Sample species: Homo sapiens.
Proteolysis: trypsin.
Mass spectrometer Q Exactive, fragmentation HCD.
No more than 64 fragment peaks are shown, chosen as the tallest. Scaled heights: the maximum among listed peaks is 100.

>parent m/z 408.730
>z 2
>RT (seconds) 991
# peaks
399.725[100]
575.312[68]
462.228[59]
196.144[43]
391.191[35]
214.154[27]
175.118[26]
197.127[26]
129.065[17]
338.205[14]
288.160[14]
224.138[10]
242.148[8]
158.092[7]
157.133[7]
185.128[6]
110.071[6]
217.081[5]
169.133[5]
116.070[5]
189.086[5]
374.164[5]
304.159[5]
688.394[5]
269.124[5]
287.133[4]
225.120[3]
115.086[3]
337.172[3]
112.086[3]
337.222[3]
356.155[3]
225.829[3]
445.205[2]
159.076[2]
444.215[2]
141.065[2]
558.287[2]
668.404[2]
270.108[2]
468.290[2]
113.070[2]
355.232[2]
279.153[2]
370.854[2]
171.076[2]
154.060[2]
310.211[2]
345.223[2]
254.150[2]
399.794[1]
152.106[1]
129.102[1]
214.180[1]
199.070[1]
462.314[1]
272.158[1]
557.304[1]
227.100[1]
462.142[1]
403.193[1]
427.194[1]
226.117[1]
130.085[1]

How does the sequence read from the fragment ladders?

Precursor m/z 408.730, charge 2+, neutral mass 815.445 Da.

y ions: C-terminus first, starting mass water plus a proton (19.018):
y1 175.118: +156.100 = R
y2 304.159: +129.041 = E
y3 391.191: +87.032 = S
y4 462.228: +71.037 = A
y5 575.312: +113.084 = L/I
y6 688.394: +113.082 = L/I
Remainder from the last y ion to MH+: 128.06 = Q

b series | from N-terminus | start H+ (1.007):
b2 242.148: +241.141 = a gap, perhaps L/I + Q
b3 355.232: +113.084 = L/I

Sequence matched: QILASER (theoretical mass 815.450 Da). Note that the steps do not separate L from I.

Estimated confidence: very strong
Ion assignments: imm. R-NH3 = 112.086, internal AS-H2O = 141.065, internal LA-CO = 157.133, y1-NH3 = 158.092, internal AS = 159.076, y1 = 175.118, internal LA = 185.128, internal SE-CO = 189.086, internal SE-H2O = 199.070, a2 = 214.154, internal SE = 217.081, b2-H2O = 224.138, b2-NH3 = 225.120, b2 = 242.148, internal LAS-H2O = 254.150, internal LAS = 272.158, y5-H2O²⁺ = 279.153, y2-NH3 = 287.133, y5²⁺ = 288.160, y2 = 304.159, b3-H2O = 337.222, b3-NH3 = 338.205, b3 = 355.232, y3-NH3 = 374.164, y3 = 391.191, precursor-H2O²⁺ = 399.725, y4-H2O = 444.215, y4-NH3 = 445.205, y4 = 462.228, y5-H2O = 557.304, y5-NH3 = 558.287, y5 = 575.312, y6 = 688.394